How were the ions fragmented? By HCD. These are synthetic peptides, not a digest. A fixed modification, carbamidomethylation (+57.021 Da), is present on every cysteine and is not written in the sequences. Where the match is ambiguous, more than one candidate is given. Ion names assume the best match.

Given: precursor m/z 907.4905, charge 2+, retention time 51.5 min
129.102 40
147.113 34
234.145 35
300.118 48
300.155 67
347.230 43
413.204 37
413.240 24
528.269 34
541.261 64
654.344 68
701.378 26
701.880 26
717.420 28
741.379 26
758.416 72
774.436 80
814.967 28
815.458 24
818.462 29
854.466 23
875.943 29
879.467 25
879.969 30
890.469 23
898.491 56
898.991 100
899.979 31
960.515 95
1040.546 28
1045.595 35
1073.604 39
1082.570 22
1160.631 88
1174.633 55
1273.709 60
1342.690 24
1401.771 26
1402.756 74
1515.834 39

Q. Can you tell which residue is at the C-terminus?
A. Lysine, written K.

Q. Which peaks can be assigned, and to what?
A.
898.991	parent-NH3 2+
960.515	y9
1160.631	y11
774.436	y8
654.344	b6
541.261	b5
1273.709	y12
898.491	parent-H2O 2+
300.118	b3
347.230	y3
129.102	y1-H2O
1073.604	y10
413.204	b4
234.145	y2
147.113	y1
717.420	y7
1040.546	b9
741.379	b7
701.880	y13 2+ M+1
1401.771	y13
701.378	y13 2+
815.458	y15 2+
854.466	b8

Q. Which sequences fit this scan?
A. PSDLQLSLWGGDVVLSK
Reliability: confident, 99%